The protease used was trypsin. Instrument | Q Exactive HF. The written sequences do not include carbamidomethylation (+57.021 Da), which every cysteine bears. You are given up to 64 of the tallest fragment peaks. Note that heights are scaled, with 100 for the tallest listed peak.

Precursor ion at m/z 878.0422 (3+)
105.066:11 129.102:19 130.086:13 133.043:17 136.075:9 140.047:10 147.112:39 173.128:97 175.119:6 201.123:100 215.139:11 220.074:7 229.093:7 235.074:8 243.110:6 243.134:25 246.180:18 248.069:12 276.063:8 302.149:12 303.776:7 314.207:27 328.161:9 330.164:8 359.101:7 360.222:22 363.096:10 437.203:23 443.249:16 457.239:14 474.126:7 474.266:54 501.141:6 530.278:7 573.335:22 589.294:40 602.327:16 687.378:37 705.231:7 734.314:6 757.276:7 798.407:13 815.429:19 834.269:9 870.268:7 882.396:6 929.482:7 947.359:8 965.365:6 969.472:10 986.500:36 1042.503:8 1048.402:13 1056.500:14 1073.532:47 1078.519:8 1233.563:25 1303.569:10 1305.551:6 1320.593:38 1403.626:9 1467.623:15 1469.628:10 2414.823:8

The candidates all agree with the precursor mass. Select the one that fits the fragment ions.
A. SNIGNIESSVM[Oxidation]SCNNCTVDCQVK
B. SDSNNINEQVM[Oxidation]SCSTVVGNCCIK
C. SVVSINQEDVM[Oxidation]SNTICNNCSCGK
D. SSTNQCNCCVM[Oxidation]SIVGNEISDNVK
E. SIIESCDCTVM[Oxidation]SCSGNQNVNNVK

E, which is SIIESCDCTVM[Oxidation]SCSGNQNVNNVK.

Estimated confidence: near certain, 99%
Identified fragments:
  129.10 y1-H2O+
  130.09 y1-NH3+
  133.04 immonium C(cam)
  147.11 y1+
  173.13 a2+
  201.12 b2+
  215.14 int(IE-CO)
  220.07 int(SC-CO)
  229.09 int(NN)
  235.07 int(M[Oxidation]S)
  243.11 int(NQ)
  243.13 int(IE)
  246.18 y2+
  248.07 int(SC)
  276.06 int(CD)
  314.21 b3+
  328.16 int(NVN)
  330.16 int(IES)
  360.22 y3+
  363.10 int(SCD)
  443.25 b4+
  457.24 y4-NH3+
  474.27 y4+
  530.28 b5+
  573.34 y5+
  687.38 y6+
  734.31 y13++
  798.41 y7-NH3+
  815.43 y7+
  929.48 y8+
  947.36 b8-H2O+
  965.37 b8+
  969.47 y9-NH3+
  986.50 y9+
  1048.40 b9-H2O+
  1056.50 y10-NH3+
  1073.53 y10+
  1233.56 y11+
  1303.57 y12-NH3+
  1320.59 y12+
  1403.63 y13-CH4SO+
  1467.62 y13+